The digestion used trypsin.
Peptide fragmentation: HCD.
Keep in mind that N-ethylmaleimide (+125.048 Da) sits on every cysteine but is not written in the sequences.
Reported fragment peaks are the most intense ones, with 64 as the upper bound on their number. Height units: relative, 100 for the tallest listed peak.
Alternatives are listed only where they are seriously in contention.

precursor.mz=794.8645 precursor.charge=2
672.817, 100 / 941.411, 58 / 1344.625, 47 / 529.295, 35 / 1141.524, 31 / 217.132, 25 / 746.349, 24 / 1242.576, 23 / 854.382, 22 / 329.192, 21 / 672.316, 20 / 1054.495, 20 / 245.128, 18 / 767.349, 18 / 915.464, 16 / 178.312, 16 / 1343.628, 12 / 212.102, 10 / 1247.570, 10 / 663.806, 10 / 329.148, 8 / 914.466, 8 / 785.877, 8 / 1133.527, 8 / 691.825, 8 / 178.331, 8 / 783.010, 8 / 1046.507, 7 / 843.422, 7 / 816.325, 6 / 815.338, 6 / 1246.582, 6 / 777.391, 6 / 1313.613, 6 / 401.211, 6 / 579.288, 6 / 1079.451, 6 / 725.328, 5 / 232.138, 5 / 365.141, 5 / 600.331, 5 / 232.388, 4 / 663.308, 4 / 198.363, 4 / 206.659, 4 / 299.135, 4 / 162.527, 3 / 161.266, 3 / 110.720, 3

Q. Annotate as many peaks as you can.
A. y2 at 232.138; y3 at 329.192; y5 at 579.288; y7 at 767.349; y8 at 854.382; y9 at 941.411; y10 at 1054.495; y11 at 1141.524; y12 at 1242.576; y13 at 1313.613; y14-H2O²⁺ at 691.825; b4-H2O at 329.148

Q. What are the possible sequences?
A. TSSATSLSSGMSYPGR
ID confidence: 0.99

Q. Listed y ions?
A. y2, y3, y5, y7, y8, y9, y10, y11, y12 and y13.

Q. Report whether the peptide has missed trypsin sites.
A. No, none.

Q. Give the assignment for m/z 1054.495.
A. The peak at m/z 1054.495 is the ion y10, which here means the last 10 residues (LSSGMSYPGR), charge 1+.